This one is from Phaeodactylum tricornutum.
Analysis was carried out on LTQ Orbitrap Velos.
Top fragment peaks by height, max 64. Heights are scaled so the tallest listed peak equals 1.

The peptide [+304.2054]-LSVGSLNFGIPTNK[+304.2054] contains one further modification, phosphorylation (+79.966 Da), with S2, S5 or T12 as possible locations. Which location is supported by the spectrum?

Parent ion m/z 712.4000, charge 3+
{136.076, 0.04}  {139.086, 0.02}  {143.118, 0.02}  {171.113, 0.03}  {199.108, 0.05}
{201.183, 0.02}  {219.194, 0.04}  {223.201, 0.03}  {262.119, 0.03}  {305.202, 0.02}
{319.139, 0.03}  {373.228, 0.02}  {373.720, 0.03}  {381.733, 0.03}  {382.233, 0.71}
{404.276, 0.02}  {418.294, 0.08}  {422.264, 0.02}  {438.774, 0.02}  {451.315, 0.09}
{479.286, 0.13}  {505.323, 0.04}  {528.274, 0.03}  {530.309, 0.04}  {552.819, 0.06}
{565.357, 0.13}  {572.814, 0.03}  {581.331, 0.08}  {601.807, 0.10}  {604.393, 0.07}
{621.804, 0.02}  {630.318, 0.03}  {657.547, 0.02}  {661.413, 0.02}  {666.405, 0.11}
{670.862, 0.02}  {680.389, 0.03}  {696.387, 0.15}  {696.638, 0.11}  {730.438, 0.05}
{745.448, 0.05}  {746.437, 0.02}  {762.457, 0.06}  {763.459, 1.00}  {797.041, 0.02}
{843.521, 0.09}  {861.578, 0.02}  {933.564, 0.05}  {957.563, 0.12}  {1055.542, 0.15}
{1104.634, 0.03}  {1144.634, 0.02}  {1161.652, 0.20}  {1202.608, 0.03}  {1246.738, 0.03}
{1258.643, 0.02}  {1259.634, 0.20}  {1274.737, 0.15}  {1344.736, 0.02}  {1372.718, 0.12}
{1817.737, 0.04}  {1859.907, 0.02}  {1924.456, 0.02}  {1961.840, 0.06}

Modified at S5: [+304.2054]-LSVGS[+79.9663]LNFGIPTNK[+304.2054]. Judged by b2 at 505.323, b3 at 604.393 and b4 at 661.413, the fit is to S5 and not to S2. For y4^2 at 382.233, y4 at 763.459 and b9 at 1259.634, S5 gives a match and placement on T12 gives none.

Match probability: 99%
Annotated peaks: 763.459 [y4], 382.233 [y4^2], 1259.634 [b9], 1161.652 [b9-H3PO4], 1274.737 [b10-H3PO4], 1055.542 [b7], 565.357 [y2], 1372.718 [b10], 957.563 [b7-H3PO4], 666.405 [y3], 843.521 [b6-H3PO4], 451.315 [y1], 418.294 [b1], 604.393 [b3], 730.438 [b5-H3PO4], 933.564 [y6], 199.108 [internal PT], 745.448 [y4-H2O], 505.323 [b2], 171.113 [internal GI], 262.119 [internal NF], 319.139 [internal NFG], 1104.634 [b8-H3PO4], 373.720 [y4-NH3^2], 1202.608 [b8], 438.774 [y5^2], 661.413 [b4], 373.228 [y4-H2O^2], 143.118 [internal GI-CO], 746.437 [y4-NH3]